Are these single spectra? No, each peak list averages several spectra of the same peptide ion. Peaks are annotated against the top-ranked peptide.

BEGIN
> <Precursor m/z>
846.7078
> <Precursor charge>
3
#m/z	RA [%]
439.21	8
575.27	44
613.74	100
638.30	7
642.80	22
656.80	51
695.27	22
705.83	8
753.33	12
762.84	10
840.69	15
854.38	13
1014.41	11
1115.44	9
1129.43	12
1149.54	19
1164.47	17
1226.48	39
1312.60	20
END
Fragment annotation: y3 439.21 | y5 638.30 | y6 753.33 | y7 854.38 | y8 1014.41 | y9 1129.43 | y10 1226.48 | y10^2 613.74 | y11^2 695.27 | y21^2 1164.47 | b12 1149.54 | b12^2 575.27 | b13 1312.60 | b13^2 656.80 | b15^2 762.84 | prec-18^3 840.69
Best candidate: PLVISHN(deam)GASGDYPDC(cam)TDQAYEK
Confidence: high
Cleavages seen: 9 of 22

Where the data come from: This one is from Zea mays. Which fragmentation method? CID.